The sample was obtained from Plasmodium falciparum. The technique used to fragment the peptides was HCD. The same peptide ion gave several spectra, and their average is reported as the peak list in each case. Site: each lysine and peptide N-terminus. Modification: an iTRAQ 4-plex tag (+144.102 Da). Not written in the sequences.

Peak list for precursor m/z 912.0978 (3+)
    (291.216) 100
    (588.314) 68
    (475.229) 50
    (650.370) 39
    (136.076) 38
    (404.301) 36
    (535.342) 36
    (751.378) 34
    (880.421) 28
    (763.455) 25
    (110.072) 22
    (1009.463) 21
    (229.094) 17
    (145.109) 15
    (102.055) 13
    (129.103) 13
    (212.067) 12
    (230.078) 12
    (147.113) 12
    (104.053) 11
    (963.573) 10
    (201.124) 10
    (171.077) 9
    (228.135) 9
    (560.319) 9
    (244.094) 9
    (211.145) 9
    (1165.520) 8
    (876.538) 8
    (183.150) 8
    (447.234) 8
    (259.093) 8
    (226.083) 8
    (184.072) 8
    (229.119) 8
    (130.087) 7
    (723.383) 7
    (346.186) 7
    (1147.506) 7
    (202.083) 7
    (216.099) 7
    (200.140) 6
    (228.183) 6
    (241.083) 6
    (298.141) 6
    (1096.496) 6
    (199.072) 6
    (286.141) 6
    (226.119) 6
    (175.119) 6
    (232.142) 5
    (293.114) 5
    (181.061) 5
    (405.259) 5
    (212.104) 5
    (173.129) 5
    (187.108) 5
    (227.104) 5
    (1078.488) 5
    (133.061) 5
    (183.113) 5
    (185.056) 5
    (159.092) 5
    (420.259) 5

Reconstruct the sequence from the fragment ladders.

Neutral precursor mass: 2733.272 Da, from m/z 912.0978 at charge 3+.

Start at 19.018 (water plus a proton) and follow the y series from the C-terminus:
y1 291.216: +272.198 = K(+144.10)
y2 404.301: +113.085 = L/I
y3 535.342: +131.041 = M
y4 650.370: +115.028 = D
y5 763.455: +113.085 = L/I
y6 876.538: +113.083 = L/I
y7 963.573: +87.035 = S
Last y -> MH+ (whole peptide): 1770.71 = a gap, not read here

b ions: N-terminus first, starting mass one proton (1.007):
b1 232.142: +231.135 = S with the terminal +144.10
b2 346.186: +114.044 = N
b3 475.229: +129.043 = E
b4 588.314: +113.085 = L/I
b5 751.378: +163.064 = Y
b6 880.421: +129.043 = E
b7 1009.463: +129.042 = E
b8 1096.496: +87.033 = S

The complement of y 963.573 lies 675.22 from b 1096.496: a gap, not read here

Reading, N- to C-terminus: SNELYEES[675.22 Da]SLLDMLK (unresolved stretches are given as masses). L stands for leucine or isoleucine, which have the same mass.

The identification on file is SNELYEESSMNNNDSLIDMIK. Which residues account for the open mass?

Gap 675.22 -> SMNNND (675.228)
Its calculated mass is 2733.272 Da, and the precursor gives 2733.272.

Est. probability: 99%
Identified fragments:
291.216  y(1)
404.301  y(2)
535.342  y(3)
650.370  y(4)
763.455  y(5)
876.538  y(6)
963.573  y(7)
232.142  b(1)
346.186  b(2)
475.229  b(3)
588.314  b(4)
751.378  b(5)
880.421  b(6)
1009.463  b(7)
1096.496  b(8)
1078.488  b(8)-H2O
1165.520  b(9)-H2O
447.234  a(3)
560.319  a(4)
723.383  a(5)
173.129  internal SL-CO
183.113  internal SL-H2O
201.124  internal SL
202.083  internal ND-CO
216.099  internal NE-CO
226.083  internal NE-H2O
229.094  internal NN
229.119  internal ID
230.078  internal ND
241.083  internal EE-H2O
244.094  internal NE
259.093  internal EE
293.114  internal YE
102.055  immonium E
104.053  immonium M
136.076  immonium Y
145.109  tag ion